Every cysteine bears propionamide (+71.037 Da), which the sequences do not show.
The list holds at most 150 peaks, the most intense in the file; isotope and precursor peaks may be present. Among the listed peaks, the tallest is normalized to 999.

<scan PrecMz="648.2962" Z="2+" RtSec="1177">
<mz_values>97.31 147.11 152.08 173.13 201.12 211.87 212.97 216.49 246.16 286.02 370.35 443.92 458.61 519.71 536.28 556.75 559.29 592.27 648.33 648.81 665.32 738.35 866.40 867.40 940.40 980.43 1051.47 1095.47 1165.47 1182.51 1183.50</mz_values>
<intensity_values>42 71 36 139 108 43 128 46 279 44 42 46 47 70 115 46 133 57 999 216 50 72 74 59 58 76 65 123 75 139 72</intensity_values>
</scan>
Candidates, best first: {"ISDNSNEGQGFK": "99%"}
Theoretical neutral mass: 1294.5790 Da | Bond coverage: 7 of 11 | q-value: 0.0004 | From protein: Cubilin (CUBN, F1MKV7) | Position in protein: 2193-2204 | Taxon: Bos taurus | Neutral mass: 1294.578 Da | Order taken from the database: S5-N6, G8-F11
Peak identities: y1 (147.11) | a2 (173.13) | b2 (201.12) | y5 (536.28) | y6 (665.32) | y8 (866.40) | y8 iso1 (867.40) | y9 (980.43) | y10 (1095.47) | y11-NH3 (1165.47) | y11 (1182.51)

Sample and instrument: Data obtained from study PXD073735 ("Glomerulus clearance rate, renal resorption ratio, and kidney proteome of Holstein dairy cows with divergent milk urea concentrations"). The sample was sourced from Bos taurus. Experimental condition: strain: German Holstein; material: kidney cortex and medulla; medium: total mixed ration, 15% crude protein. The peptides result from digestion with trypsin. Spectrometer: Q Exactive HF.